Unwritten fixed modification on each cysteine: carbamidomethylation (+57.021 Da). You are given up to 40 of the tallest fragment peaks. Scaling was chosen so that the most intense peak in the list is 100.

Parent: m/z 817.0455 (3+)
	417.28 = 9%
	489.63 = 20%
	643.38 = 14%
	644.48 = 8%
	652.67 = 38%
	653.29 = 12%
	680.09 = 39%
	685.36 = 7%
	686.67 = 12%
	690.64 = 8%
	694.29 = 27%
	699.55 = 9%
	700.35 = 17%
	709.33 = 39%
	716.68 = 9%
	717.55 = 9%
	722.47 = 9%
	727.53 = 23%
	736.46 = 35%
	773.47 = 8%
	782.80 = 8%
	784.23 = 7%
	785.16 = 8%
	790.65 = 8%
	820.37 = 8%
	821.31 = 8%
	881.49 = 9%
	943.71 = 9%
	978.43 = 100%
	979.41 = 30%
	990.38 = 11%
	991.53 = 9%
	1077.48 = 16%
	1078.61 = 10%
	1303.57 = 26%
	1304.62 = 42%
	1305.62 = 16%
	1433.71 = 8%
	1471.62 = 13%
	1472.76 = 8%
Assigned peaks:
- 489.63: y10++
- 686.67: b13++
- 727.53: b14-H2O++
- 736.46: b14++
- 785.16: b15++
- 881.49: y9+
- 943.71: b19++
- 978.43: y10+
- 979.41: y10+ isotope
- 1077.48: y11+
- 1078.61: y11+ isotope
- 1471.62: b14+
- 1472.76: b14+ isotope
Top hit: GKLSAEENPDDSEVPSSSGIN(+0.98)STK
Match probability: 0.55
Competing matches: something else (prob. 0.45)
Neutral mass: 2448.115 Da

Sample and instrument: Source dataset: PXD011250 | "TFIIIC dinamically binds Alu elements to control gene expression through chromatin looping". The origin of the sample is Homo sapiens. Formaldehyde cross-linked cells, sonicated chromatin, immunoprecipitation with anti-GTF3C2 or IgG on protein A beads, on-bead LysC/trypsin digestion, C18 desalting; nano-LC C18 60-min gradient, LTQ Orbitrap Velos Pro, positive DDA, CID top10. Proteins were proteolysed with trypsin. The instrument in this experiment was LTQ Orbitrap Velos; ions were fragmented by CID. Fragments were measured at unit resolution, so match them within 0.5 m/z.